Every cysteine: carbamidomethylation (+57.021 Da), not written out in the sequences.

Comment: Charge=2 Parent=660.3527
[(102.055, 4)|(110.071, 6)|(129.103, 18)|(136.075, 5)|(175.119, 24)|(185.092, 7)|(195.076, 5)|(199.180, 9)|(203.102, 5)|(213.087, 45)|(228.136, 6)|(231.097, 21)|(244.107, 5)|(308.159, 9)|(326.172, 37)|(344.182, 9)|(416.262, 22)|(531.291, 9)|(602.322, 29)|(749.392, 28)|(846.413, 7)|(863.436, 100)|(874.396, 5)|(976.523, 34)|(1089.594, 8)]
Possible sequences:
- ETLINFADQIR | 99%
Modified residues: none
Theoretical neutral mass: 1318.6881 Da
Error: +2.1 ppm
Share of listed intensity explained: 85%
Cleavages seen: 8 of 10
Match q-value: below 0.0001
Source protein: DNA polymerase I (polA, A0A0H3CCK5)
Protein positions: 247-257
Order not shown by the fragments: E1-T2, Q9-I10
Explained peaks:
[(102.055, 4) a1|(110.071, 6) unassigned|(129.103, 18) unassigned|(136.075, 5) unassigned|(175.119, 24) y1|(185.092, 7) unassigned|(195.076, 5) unassigned|(199.180, 9) unassigned|(203.102, 5) a2|(213.087, 45) b2-18|(228.136, 6) internal IN|(231.097, 21) b2|(244.107, 5) unassigned|(308.159, 9) unassigned|(326.172, 37) b3-18|(344.182, 9) b3|(416.262, 22) y3|(531.291, 9) y4|(602.322, 29) y5|(749.392, 28) y6|(846.413, 7) y7-17|(863.436, 100) y7|(874.396, 5) unassigned|(976.523, 34) y8|(1089.594, 8) y9]

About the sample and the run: In terms of species, the sample is from Caulobacter vibrioides. Recorded for this sample: strain: NA1000 derivative; material: cells; extract: anti-FLAG co-immunoprecipitation after formaldehyde crosslinking. Proteolysis: trypsin. MS/MS on Q Exactive Plus, fragmentation by HCD.